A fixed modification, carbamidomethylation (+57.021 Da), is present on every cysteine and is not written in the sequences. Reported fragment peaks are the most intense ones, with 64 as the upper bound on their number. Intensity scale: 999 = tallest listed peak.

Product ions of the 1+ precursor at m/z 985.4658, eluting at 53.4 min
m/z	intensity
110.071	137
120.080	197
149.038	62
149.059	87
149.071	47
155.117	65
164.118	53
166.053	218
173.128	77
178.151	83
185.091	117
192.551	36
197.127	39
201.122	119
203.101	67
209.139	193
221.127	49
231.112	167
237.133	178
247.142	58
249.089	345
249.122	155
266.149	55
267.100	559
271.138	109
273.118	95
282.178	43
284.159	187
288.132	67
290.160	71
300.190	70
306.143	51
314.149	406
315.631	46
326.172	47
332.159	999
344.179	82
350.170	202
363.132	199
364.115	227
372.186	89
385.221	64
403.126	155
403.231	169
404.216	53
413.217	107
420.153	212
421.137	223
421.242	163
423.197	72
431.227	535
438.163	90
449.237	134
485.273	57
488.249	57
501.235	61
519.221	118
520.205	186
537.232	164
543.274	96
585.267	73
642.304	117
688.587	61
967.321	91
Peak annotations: y1 +M[Oxidation] = 166.053; y2 +T = 267.100; y4 +GN = 438.163; y5 +V = 537.232; b2 +FT = 249.122; b3 +T = 350.170; b4 +V = 449.237; y2-CH4SO = 203.101; y2-H2O = 249.089; y3-H2O = 363.132; y4-H2O = 420.153; y4-NH3 = 421.137; y5-H2O = 519.221; y5-NH3 = 520.205; b4-H2O = 431.227; a2 = 221.127; a4 = 421.242; int. VGN = 271.138; int. GNT = 273.118; int. TVV-H2O = 282.178; int. TVV = 300.190; int. VGNT = 372.186; immonium F = 120.080
ID: FTTVVGNTM[Oxidation]
Conf.: almost certain, 99%
Chemical formula: C42H68N10O15S
Theoretical neutral mass: 984.4586 Da
Precursor error: -0.1 ppm
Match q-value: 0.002
Source protein: Uridine phosphorylase 1 (UPP1, Q16831)
Precursor neutral mass: 984.459 Da
Order not shown by the fragments: F1-T2, G6-N7

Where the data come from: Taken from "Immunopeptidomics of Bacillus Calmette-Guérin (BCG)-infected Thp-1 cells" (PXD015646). The sample: organism: Homo sapiens infected with Mycobacterium bovis BCG; strain: THP-1; material: macrophage-like cells (PMA-differentiated); treatment: infection with BCG-GFP; extract: HLA class I-bound peptides (W6/32 immunoprecipitation); fraction: pooled odd HPLC fractions. Take into account that no protease digestion was applied to these peptides. Analysis was carried out on Orbitrap Fusion Lumos.